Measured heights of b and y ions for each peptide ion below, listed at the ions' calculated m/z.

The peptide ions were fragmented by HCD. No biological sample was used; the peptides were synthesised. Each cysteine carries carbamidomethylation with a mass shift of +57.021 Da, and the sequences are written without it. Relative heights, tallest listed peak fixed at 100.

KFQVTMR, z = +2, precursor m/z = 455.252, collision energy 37
[175.12, 34] [y1]
[276.17, 7] [b2]
[306.16, 6] [y2]
[404.23, 3] [b3]
[407.21, 19] [y3]
[503.30, 1] [b4]
[506.28, 36] [y4]
[604.35, 1] [b5]
[634.33, 83] [y5]
[781.40, 100] [y6]

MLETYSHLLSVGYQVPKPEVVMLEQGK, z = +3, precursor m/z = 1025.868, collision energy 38
[147.11, 46] [y1]
[204.13, 85] [y2]
[245.13, 100] [b2]
[332.19, 39] [y3]
[374.17, 33] [b3]
[461.24, 48] [y4]
[475.22, 15] [b4]
[565.30, 13] [y10²⁺]
[574.32, 54] [y5]
[705.36, 45] [y6]
[804.43, 24] [y7]
[862.38, 49] [b7]
[903.50, 21] [y8]
[975.46, 94] [b8]
[1032.54, 11] [y9]
[1088.54, 65] [b9]
[1129.59, 63] [y10]
[1175.58, 29] [b10]
[1331.67, 32] [b12]
[1354.74, 39] [y12]
[1494.73, 16] [b13]

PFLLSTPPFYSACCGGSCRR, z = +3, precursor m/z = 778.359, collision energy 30
[175.12, 12] [y1]
[245.13, 75] [b2]
[246.13, 8] [y3²⁺]
[358.21, 64] [b3]
[471.30, 8] [b4]
[659.38, 6] [b6]
[789.32, 14] [y13²⁺]
[837.85, 90] [y14²⁺]
[888.37, 31] [y15²⁺]
[931.89, 100] [y16²⁺]
[988.43, 65] [y17²⁺]
[1044.97, 48] [y18²⁺]
[1118.51, 17] [y19²⁺]

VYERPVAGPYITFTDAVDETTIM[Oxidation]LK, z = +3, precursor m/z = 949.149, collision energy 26
[407.23, 41] [y3]
[566.79, 47] [b10²⁺]
[673.86, 78] [b12²⁺]
[815.44, 28] [b7]
[851.45, 29] [y7]
[855.43, 29] [b15²⁺]
[890.95, 50] [b16²⁺]
[966.48, 74] [y8]
[1065.55, 54] [y9]
[1132.58, 80] [b10]
[1245.66, 100] [b11]
[1251.61, 65] [y11]
[1346.71, 27] [b12]
[1352.66, 70] [y12]
[1499.73, 26] [y13]

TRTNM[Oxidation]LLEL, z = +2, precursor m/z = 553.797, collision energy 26
[132.10, 19] [y1]
[258.16, 3] [b2]
[261.14, 18] [y2]
[310.64, 24] [b5²⁺]
[367.19, 37] [b6²⁺]
[374.23, 4] [y3]
[423.73, 24] [b7²⁺]
[473.25, 2] [b4]
[487.31, 1] [y4]
[488.25, 16] [b8²⁺]
[620.28, 30] [b5]
[733.37, 72] [b6]
[846.45, 100] [b7]
[975.49, 45] [b8]

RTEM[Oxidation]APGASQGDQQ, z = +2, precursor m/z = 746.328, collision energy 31
[147.08, 29] [y1]
[258.16, 3] [b2]
[275.14, 11] [y2]
[380.18, 3] [b7²⁺]
[387.20, 10] [b3]
[390.16, 3] [y3]
[415.69, 8] [b8²⁺]
[447.18, 7] [y4]
[459.21, 4] [b9²⁺]
[523.24, 2] [b10²⁺]
[534.23, 24] [b4]
[551.75, 11] [b11²⁺]
[575.24, 7] [y5]
[605.27, 100] [b5]
[609.26, 3] [b12²⁺]
[662.27, 9] [y6]
[673.29, 4] [b13²⁺]
[702.32, 6] [b6]
[733.31, 2] [y7]
[759.35, 19] [b7]
[790.33, 2] [y8]
[830.38, 70] [b8]
[887.39, 38] [y9]
[917.41, 35] [b9]
[958.42, 4] [y10]
[1045.47, 43] [b10]
[1102.49, 18] [b11]
[1217.52, 38] [b12]
[1345.58, 14] [b13]

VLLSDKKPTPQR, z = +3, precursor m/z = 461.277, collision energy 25
[175.12, 1] [y1]
[200.62, 1] [y3²⁺]
[213.16, 21] [b2]
[299.67, 4] [y5²⁺]
[303.18, 1] [y2]
[326.24, 2] [b3]
[363.72, 1] [y6²⁺]
[392.75, 1] [b7²⁺]
[400.23, 4] [y3]
[413.28, 1] [b4]
[427.76, 9] [y7²⁺]
[441.28, 1] [b8²⁺]
[485.28, 3] [y8²⁺]
[491.80, 1] [b9²⁺]
[501.28, 1] [y4]
[528.30, 1] [b5]
[528.79, 26] [y9²⁺]
[585.34, 100] [y10²⁺]
[598.33, 17] [y5]
[641.88, 23] [y11²⁺]
[656.40, 1] [b6]
[726.43, 3] [y6]
[784.49, 1] [b7]
[854.52, 1] [y7]
[969.55, 1] [y8]
[1056.58, 1] [y9]

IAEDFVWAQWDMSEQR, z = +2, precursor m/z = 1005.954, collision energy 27
[175.12, 5] [y1]
[185.13, 4] [b2]
[429.20, 7] [b4]
[576.27, 5] [b5]
[650.29, 14] [y5]
[675.33, 8] [b6]
[765.32, 6] [y6]
[861.41, 5] [b7]
[932.45, 6] [b8]
[951.40, 27] [y7]
[1079.46, 34] [y8]
[1150.49, 56] [y9]
[1336.57, 100] [y10]
[1435.64, 23] [y11]
[1582.71, 12] [y12]